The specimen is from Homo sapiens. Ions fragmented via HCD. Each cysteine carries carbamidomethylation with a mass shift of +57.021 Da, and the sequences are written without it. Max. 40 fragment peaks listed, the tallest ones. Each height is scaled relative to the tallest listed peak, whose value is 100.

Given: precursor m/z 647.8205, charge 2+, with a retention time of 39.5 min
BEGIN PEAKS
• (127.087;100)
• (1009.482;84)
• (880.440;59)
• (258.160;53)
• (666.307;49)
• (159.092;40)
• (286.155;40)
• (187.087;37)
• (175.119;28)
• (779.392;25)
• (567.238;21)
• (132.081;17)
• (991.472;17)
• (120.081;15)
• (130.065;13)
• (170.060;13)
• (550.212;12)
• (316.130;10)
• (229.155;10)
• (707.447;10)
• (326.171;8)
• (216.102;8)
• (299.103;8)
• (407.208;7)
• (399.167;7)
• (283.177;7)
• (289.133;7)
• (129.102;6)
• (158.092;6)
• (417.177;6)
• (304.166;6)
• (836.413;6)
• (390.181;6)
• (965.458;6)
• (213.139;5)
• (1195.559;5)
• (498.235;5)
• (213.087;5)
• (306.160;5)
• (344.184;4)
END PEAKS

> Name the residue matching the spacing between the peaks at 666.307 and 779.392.
Observed difference: 113.085. Matching residue: leucine or isoleucine (L/I). Residue mass: 113.084.

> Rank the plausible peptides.
VWETIVCTMR (prob. 99%)

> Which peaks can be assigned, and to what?
y1-NH3 (158.092), imm W (159.092), y1 (175.119), a2 (258.160), b2 (286.155), y2-NH3 (289.133), y2 (306.160), internal WE (316.130), internal ETI-H2O (326.171), internal ETI (344.184), y3-NH3 (390.181), internal WET-H2O (399.167), y3 (407.208), internal WET (417.177), b4-H2O (498.235), y4-NH3 (550.212), y4 (567.238), y5 (666.307), y6 (779.392), y7 (880.440), y8-H2O (991.472), y8 (1009.482), y9 (1195.559)

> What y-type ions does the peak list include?
y1, y2, y3, y4, y5, y6, y7, y8 and y9.